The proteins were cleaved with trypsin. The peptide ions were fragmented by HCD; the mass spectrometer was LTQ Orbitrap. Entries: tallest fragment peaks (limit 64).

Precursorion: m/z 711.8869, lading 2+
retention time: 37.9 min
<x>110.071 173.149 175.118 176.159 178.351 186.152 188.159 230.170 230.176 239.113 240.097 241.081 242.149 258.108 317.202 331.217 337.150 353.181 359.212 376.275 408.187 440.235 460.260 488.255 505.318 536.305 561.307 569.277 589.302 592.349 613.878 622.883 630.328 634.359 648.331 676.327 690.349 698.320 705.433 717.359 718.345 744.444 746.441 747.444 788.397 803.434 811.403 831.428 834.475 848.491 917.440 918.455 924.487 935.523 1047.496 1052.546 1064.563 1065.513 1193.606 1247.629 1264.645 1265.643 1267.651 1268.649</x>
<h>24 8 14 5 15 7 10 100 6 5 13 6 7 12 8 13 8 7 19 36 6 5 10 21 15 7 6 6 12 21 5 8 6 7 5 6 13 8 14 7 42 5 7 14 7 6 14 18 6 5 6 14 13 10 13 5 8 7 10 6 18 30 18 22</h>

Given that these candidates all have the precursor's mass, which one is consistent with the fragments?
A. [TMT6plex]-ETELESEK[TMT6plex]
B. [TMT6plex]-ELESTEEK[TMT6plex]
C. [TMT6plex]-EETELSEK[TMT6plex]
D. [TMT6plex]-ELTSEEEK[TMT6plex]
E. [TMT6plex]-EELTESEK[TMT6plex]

Answer: C, [TMT6plex]-EETELSEK[TMT6plex].

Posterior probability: 0.99
Labelled peaks: 376.28 (y1); 505.32 (y2); 592.35 (y3); 705.43 (y4); 834.48 (y5); 935.52 (y6); 1064.56 (y7); 359.21 (b1); 488.26 (b2); 589.30 (b3); 718.35 (b4); 831.43 (b5); 918.46 (b6); 1047.50 (b7); 331.22 (a1); 460.26 (a2); 561.31 (a3); 690.35 (a4); 803.43 (a5); 230.17 (intact tag)